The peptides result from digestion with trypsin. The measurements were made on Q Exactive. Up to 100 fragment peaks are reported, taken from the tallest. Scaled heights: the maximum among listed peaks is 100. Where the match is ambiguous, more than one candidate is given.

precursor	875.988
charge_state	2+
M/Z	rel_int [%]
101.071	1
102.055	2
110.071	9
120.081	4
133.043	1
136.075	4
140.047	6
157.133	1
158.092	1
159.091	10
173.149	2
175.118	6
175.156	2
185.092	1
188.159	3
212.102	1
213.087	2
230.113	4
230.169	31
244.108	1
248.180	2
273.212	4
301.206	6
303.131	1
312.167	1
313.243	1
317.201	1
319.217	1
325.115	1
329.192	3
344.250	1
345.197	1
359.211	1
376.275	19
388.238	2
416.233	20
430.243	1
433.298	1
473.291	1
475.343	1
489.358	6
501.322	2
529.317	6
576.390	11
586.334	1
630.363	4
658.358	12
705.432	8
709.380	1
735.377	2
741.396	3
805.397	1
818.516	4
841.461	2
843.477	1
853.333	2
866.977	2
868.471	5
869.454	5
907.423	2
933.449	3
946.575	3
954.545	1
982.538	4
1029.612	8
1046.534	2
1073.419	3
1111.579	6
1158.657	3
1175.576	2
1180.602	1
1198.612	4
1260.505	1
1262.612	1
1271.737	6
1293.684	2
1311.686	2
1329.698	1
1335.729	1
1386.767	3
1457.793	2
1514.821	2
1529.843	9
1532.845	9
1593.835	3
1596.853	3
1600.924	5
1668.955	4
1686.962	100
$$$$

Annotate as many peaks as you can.
* 101.071 = immonium Q
* 102.055 = immonium E
* 230.169 = intact tag
* 273.212 = a1
* 301.206 = b1
* 376.275 = y1
* 388.238 = a2
* 416.233 = b2
* 489.358 = y2
* 501.322 = a3
* 529.317 = b3
* 576.390 = y3
* 630.363 = a4
* 658.358 = b4
* 705.432 = y4
* 741.396 = b5-CH4SO
* 805.397 = b5
* 818.516 = y5
* 866.977 = precursor-H2O 2+
* 869.454 = b6-CH4SO
* 933.449 = b6
* 946.575 = y6
* 982.538 = b7-CH4SO
* 1029.612 = y7-CH4SO
* 1046.534 = b7
* 1111.579 = b8-CH4SO
* 1158.657 = y8-CH4SO
* 1175.576 = b8
* 1198.612 = b9-CH4SO
* 1262.612 = b9
* 1271.737 = y9-CH4SO
* 1335.729 = y9
* 1386.767 = y10-CH4SO

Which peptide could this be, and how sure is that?
1. [TMT6plex]-ADLEM[Oxidation]QIESLK[TMT6plex] [0.99]

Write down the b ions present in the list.
b1, b2, b3, b4, b5, b6, b7, b8 and b9.

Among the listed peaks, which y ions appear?
y1, y2, y3, y4, y5, y6 and y9.

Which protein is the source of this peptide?
Keratin, type I cytoskeletal 14 (KRT14, P02533, Homo sapiens), residues 233 to 243.